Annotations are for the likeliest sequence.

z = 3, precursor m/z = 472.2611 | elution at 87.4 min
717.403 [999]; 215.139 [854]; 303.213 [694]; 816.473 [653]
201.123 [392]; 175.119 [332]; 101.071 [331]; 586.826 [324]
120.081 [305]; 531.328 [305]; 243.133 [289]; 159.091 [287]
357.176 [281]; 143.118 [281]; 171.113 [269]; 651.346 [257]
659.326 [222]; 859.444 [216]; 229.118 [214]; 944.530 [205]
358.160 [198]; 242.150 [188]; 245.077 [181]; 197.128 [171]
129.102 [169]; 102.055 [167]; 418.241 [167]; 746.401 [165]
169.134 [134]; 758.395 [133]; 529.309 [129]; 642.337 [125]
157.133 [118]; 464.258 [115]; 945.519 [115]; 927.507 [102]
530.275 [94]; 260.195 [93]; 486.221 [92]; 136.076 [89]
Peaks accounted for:
101.071: immonium Q
102.055: immonium E
159.091: immonium W
175.119: y1
201.123: int(DL-28)
215.139: a2
229.118: int(DL)
242.150: int(LQ)
243.133: b2
245.077: int(ED)
303.213: y2
357.176: int(DLQ)
358.160: b3
418.241: y3
464.258: y7-17^2
486.221: int(EDLQ)
529.309: y8^2
531.328: y4
586.826: y9^2
642.337: y10-18^2
651.346: y10^2
717.403: y5
816.473: y6
927.507: y7-17
944.530: y7
Top hit: LEDLQVWLDKR
Conf.: 99%
Could also be: none in contention
PTMs: none; Calculated monoisotopic mass: 1413.7616 Da; Explained intensity: 75%; Neutral mass: 1413.761 Da

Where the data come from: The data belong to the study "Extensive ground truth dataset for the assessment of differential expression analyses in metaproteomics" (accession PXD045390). The proteins were cleaved with trypsin. Fragmentation by HCD; spectra measured on Orbitrap Exploris 480.